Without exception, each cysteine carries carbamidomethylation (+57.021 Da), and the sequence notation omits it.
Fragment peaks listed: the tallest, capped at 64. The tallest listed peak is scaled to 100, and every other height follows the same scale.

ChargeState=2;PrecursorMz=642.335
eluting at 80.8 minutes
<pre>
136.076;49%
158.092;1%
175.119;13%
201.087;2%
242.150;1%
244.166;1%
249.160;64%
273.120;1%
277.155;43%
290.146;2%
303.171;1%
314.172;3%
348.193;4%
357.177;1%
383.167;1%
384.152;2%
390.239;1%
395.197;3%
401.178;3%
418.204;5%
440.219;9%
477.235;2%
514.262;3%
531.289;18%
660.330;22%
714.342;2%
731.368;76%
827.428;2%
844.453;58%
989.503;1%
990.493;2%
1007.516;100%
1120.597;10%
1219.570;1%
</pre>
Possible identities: {"YLYLAELQDR": "99%"}
Modifications: none | Chemical formula: C59H90N14O18 | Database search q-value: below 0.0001 | From protein: Malic enzyme N-terminal domain-containing protein (g.38904, A0A1B6H4G2) | Observed mass: 1282.655 Da | Order not fixed by the main ion series: none
Peaks accounted for:
<pre>
136.076;49% (immonium Y)
158.092;1% (y1-NH3)
175.119;13% (y1)
201.087;2% (AE internal)
242.150;1% (LQ internal)
244.166;1% (unknown)
249.160;64% (a2)
273.120;1% (y2-NH3)
277.155;43% (b2)
290.146;2% (y2)
303.171;1% (unknown)
314.172;3% (LAE internal)
348.193;4% (YLA internal)
357.177;1% (LQD internal)
383.167;1% (unknown)
384.152;2% (unknown)
390.239;1% (LYL internal)
395.197;3% (unknown)
401.178;3% (y3-NH3)
418.204;5% (y3)
440.219;9% (b3)
477.235;2% (YLAE internal)
514.262;3% (y4-NH3)
531.289;18% (y4)
660.330;22% (y5)
714.342;2% (y6-NH3)
731.368;76% (y6)
827.428;2% (y7-NH3)
844.453;58% (y7)
989.503;1% (y8-H2O)
990.493;2% (y8-NH3)
1007.516;100% (y8)
1120.597;10% (y9)
1219.570;1% (unknown)
</pre>

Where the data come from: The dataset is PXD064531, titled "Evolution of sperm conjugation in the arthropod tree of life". Peptides were generated by digestion with trypsin. What were the spectra measured on? Orbitrap Fusion Lumos.